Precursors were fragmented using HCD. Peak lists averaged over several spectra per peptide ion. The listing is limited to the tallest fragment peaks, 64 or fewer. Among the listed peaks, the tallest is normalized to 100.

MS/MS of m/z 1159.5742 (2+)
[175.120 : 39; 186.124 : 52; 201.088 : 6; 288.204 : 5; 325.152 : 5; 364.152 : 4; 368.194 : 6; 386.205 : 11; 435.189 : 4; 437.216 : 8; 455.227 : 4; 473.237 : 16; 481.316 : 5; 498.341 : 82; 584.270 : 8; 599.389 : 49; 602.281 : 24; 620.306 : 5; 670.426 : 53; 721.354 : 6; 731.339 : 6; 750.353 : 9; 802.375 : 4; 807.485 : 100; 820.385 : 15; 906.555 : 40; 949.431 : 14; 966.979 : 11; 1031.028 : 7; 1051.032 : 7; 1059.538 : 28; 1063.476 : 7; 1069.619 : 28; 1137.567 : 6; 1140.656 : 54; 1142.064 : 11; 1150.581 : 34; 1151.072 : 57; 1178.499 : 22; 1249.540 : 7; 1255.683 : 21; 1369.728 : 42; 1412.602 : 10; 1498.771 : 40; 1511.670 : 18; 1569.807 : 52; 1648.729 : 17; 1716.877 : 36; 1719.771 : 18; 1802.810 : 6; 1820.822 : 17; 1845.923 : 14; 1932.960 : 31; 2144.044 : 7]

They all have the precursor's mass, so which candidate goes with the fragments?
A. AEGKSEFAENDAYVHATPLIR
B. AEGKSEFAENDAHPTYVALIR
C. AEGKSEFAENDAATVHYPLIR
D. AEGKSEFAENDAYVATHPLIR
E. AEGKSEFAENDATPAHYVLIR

AEGKSEFAENDAYVHATPLIR, labeled A. Matches among the b and y ions: 34 for A, 24 for B, 26 for C, 30 for D and 24 for E.

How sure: secure, 99%
Peak annotations:
y1 175.12
GK internal 186.12
b2 201.09
y2 288.20
SEF internal 364.15
b4-H2O 368.19
b4 386.21
SEFA internal 435.19
b5-H2O 455.23
b5 473.24
y4-NH3 481.32
y4 498.34
b6-H2O 584.27
y5 599.39
b6 602.28
y6 670.43
b7-H2O 731.34
b8-H2O 802.38
y7 807.49
b8 820.39
y8 906.56
b9 949.43
y17^2+ 966.98
y18^2+ 1031.03
y19-NH3^2+ 1051.03
y19^2+ 1059.54
b10 1063.48
y9 1069.62
y10 1140.66
p-H2O^2+ 1150.58
p-NH3^2+ 1151.07
b11 1178.50
b12 1249.54
y11 1255.68
y12 1369.73
b13 1412.60
y13 1498.77
b14 1511.67
y14 1569.81
b15 1648.73
y15 1716.88
b16 1719.77
b17-H2O 1802.81
b17 1820.82
y16 1845.92
y17 1932.96
b20 2144.04